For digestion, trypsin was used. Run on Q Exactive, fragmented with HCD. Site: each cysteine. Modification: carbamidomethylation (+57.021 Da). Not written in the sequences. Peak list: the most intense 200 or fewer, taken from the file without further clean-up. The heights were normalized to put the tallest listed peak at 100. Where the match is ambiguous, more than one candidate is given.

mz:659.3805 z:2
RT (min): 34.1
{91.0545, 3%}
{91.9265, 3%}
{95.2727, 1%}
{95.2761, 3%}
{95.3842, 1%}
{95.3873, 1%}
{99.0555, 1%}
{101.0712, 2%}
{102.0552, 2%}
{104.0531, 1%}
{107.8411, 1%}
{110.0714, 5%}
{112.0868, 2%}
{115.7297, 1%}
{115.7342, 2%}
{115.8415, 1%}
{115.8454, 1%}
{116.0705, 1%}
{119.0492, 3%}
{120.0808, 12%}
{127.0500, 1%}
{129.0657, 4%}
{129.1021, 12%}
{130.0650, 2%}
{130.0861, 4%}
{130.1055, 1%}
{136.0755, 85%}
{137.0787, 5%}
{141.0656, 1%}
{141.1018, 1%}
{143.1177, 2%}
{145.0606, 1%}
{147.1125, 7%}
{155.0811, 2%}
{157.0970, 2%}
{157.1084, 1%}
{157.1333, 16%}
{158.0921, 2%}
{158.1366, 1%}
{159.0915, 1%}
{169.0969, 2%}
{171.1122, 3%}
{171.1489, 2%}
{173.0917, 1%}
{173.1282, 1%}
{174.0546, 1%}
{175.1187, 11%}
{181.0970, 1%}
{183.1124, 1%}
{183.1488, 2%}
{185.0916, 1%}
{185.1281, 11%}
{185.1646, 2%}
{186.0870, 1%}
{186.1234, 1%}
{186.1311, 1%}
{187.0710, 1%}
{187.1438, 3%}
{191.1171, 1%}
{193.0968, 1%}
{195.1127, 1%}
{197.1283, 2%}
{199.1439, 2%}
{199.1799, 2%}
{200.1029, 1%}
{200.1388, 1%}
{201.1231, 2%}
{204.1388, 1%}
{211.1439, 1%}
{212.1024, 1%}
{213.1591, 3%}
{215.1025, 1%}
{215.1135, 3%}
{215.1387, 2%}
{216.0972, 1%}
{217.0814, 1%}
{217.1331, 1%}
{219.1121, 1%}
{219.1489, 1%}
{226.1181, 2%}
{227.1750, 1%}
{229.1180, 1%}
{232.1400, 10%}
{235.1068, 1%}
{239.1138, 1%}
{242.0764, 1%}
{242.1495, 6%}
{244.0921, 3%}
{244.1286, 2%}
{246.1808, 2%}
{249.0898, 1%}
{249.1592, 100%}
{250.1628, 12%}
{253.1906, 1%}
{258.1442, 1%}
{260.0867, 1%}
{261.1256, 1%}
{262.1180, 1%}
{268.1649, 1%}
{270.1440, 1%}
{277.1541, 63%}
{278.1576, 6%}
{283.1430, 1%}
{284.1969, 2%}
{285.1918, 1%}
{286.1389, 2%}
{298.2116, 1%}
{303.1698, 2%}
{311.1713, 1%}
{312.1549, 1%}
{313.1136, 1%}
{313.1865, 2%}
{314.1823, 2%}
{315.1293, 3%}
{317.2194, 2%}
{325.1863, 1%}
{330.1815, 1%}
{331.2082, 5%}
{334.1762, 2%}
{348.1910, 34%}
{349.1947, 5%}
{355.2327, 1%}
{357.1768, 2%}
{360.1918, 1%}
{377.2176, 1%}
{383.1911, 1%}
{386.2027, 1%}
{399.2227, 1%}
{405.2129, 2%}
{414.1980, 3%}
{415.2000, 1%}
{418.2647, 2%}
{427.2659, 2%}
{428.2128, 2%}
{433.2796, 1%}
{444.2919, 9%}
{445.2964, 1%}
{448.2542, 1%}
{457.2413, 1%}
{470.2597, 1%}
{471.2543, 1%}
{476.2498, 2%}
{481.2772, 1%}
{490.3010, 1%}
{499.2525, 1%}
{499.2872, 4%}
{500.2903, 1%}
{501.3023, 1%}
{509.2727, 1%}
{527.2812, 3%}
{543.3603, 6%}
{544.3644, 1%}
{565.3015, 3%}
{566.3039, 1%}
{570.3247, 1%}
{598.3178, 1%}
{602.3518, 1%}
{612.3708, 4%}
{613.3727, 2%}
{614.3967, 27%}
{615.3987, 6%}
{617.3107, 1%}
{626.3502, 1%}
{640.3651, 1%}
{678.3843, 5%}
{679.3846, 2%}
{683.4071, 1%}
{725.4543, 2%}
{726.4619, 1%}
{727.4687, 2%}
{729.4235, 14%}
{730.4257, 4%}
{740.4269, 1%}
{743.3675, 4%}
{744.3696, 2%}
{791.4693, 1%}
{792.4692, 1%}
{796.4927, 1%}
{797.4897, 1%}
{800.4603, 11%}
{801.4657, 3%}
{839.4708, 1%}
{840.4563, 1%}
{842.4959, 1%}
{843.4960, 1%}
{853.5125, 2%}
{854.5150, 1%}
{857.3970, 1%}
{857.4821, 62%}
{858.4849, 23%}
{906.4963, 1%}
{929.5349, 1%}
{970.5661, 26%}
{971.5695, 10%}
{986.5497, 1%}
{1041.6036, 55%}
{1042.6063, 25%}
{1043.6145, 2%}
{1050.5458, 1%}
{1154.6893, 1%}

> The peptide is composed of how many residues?
It has 13 residues.

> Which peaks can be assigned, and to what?
175.1187,y1 +R
232.1400,y2 +G
331.2082,y3 +V
444.2919,y4 +L
543.3603,y5 +V
614.3967,y6 +A
729.4235,y7 +D
800.4603,y8 +A
857.4821,y9 +G
970.5661,y10 +L
1041.6036,y11 +A
1154.6893,y12 +L
277.1541,b2 +YL
348.1910,b3 +A
157.1084,y1-H2O
158.0921,y1-NH3
215.1135,y2-NH3
314.1823,y3-NH3
427.2659,y4-NH3
839.4708,y9-H2O
840.4563,y9-NH3
330.1815,b3-H2O
249.1592,a2
101.0712,int. GA-CO
129.0657,int. GA
129.1021,int. VG-CO
143.1177,int. LG-CO
157.0970,int. VG
157.1333,int. LA-CO
171.1122,int. LG
185.1281,int. LA
185.1646,int. VL-CO
187.0710,int. AD
213.1591,int. VL
242.1495,int. ALG
244.0921,int. GAD
284.1969,int. AVL
286.1389,int. DAV
298.2116,int. LAL
313.1865,int. ALGA
315.1293,int. GADA
355.2327,int. LALG
357.1768,int. LGAD
399.2227,int. DAVL
112.0868,R-NH3 immonium
136.0755,Y immonium
130.1055,int. VG-CO+i
137.0787,Y immonium+i
158.1366,int. LA-CO+i
250.1628,a2+i
278.1576,b2+i
349.1947,b3+i
445.2964,y4+i
544.3644,y5+i
615.3987,y6+i
730.4257,y7+i
801.4657,y8+i
858.4849,y9+i
971.5695,y10+i
1042.6063,y11+i
1043.6145,y11+2i

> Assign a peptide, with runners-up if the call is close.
{"YLALGADAVLVGR": 0.99}

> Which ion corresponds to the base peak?
The identity of the m/z 249.1592 peak is a2: the first 2 residues (YL), charge 1+, minus CO.